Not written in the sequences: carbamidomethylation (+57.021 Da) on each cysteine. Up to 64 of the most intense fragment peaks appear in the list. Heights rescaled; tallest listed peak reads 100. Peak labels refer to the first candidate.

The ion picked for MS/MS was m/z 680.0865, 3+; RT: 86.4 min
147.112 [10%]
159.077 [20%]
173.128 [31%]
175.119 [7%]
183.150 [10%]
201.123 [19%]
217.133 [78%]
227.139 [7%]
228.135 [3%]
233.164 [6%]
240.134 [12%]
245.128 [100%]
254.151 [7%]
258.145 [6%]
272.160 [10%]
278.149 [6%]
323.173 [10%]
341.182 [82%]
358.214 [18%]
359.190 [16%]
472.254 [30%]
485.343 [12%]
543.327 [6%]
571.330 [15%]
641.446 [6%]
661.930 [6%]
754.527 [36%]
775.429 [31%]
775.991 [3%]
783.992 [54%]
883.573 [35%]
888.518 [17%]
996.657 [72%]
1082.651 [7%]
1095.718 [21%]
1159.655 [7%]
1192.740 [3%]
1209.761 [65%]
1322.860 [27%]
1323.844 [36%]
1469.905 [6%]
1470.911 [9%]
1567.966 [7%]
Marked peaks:
y1 +K 147.112
y4 +PLK 485.343
y5 +R 641.446
y6 +L 754.527
y7 +E 883.573
y8 +L 996.657
y9 +V 1095.718
y10 +N 1209.761
y11 +I 1322.860
y11^2 661.930
y12 +F 1469.905
y13^2 +P 783.992
b2 +TG 159.077
b3 +I 272.160
b4 +S 359.190
y10-NH3 1192.740
b3-H2O 254.151
b4-H2O 341.182
internal IS-CO 173.128
internal IS 201.123
internal PF-CO 217.133
internal IN 228.135
internal GIS-H2O 240.134
internal PF 245.128
internal GIS 258.145
internal IPF 358.214
internal PFIN 472.254
y12 iso1 1470.911
Proposed sequence: TGISIPFINVLELRPLKK, 99%
Error: +1.3 ppm; Share of listed intensity explained: 82%; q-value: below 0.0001; Neutral mass: 2037.238 Da; Residues the ladder does not order: T1-G2, P15-K17

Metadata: Organism of origin: Arabidopsis thaliana. Conditions of this sample: strain: Col-0; material: roots; treatment: naphthyl acetic acid; dose: 5 µM; time: 3 days after treatment (17 days growth); medium: 0.3x Murashige and Skoog, 1% sucrose, liquid; extract: anti-GFP co-immunoprecipitation of crosslinked microsomes. Cleavage enzyme: trypsin. Measurements were performed with Q Exactive as the instrument.